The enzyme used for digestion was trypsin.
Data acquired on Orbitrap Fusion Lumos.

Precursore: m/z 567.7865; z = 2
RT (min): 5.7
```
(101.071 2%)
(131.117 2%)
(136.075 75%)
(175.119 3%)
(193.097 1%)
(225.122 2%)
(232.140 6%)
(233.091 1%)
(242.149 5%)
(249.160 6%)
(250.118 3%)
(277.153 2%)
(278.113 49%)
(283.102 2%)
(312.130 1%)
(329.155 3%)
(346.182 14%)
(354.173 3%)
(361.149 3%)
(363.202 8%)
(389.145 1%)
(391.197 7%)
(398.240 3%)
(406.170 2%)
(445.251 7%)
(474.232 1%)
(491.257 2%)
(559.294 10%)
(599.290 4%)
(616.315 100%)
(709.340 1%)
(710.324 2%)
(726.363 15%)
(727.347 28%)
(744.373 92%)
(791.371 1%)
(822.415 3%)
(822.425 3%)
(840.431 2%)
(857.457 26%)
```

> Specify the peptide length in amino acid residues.
11 amino acid residues.

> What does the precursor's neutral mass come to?
By the relation M = (m/z − 1.00728) × 2, M is 1133.558 Da.

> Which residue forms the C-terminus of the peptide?
R = arginine.

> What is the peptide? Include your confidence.
GGYLQGNVNGR
Chance of being right: 99%

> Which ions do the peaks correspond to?
175.119 [y1 +R], 232.140 [y2 +G], 346.182 [y3 +N], 445.251 [y4 +V], 559.294 [y5 +N], 616.315 [y6 +G], 744.373 [y7 +Q], 857.457 [y8 +L], 278.113 [b3 +GGY], 391.197 [b4 +L], 329.155 [y3-17], 599.290 [y6-17], 727.347 [y7-17], 840.431 [y8-17], 250.118 [a3], 363.202 [a4], 242.149 [internal-LQ], 249.160 [internal-YL-28], 277.153 [internal-YL], 101.071 [immonium Q], 136.075 [immonium Y]

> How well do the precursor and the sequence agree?
theoretical_mz=567.7862; error=+0.6 ppm.

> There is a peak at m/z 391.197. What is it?
m/z 391.197 = b4; the first 4 residues (GGYL), charge 1+.

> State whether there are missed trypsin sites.
Zero.